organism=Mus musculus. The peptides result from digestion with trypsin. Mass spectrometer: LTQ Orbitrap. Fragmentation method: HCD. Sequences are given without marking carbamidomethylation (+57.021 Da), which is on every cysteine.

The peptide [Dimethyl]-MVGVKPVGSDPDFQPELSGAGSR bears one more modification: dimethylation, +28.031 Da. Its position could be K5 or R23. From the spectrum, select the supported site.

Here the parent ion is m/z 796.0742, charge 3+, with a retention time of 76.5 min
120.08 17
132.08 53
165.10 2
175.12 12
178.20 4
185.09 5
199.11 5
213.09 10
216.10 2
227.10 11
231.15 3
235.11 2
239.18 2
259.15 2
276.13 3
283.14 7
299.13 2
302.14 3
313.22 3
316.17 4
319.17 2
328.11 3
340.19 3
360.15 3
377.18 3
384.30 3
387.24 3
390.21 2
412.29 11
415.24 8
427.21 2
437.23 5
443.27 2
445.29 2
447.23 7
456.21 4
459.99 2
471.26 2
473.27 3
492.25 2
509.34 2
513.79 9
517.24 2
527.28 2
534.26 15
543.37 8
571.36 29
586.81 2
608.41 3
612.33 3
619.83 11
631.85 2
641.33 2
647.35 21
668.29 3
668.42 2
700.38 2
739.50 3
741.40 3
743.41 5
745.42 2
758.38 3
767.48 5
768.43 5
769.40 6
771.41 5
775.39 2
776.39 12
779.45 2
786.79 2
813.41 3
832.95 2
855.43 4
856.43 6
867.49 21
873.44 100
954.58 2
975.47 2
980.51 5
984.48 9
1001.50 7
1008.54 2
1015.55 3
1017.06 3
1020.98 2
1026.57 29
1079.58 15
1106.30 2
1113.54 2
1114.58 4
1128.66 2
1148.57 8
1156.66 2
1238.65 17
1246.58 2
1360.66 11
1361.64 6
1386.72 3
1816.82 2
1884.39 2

K5 carries the modification: [Dimethyl]-MVGVK[Dimethyl]PVGSDPDFQPELSGAGSR. A fit to b5 at 571.36, y9 at 873.44 and b10 at 1026.57 is obtained with K5 and not with R23.

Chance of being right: 0.90
Explained peaks:
ion	m/z
imm. F	120.08
a1	132.08
y1	175.12
int(DP-CO)	185.09
int(PE-CO)	199.11
int(DP)	213.09
int(SGA)	216.10
int(PE)	227.10
a2	231.15
b2	259.15
int(FQ)	276.13
y3-NH3	302.14
int(GVK[Dimethyl])	313.22
b3	316.17
y3	319.17
int(PEL)	340.19
a4	387.24
y4	390.21
int(VGVK[Dimethyl])	412.29
b4	415.24
y9++	437.23
y5	447.23
int(PVGSD)	456.21
y10-H2O++	492.25
b10++	513.79
y6-NH3	517.24
y6	534.26
a5	543.37
b5	571.36
b12++	619.83
y7	647.35
b6	668.42
y8-H2O	758.38
b7	767.48
y8	776.39
y9-H2O	855.43
y9-NH3	856.43
y9	873.44
y10-NH3	984.48
y10	1001.50
b10	1026.57
y11	1148.57
b12	1238.65
y12-NH3	1246.58
y13	1360.66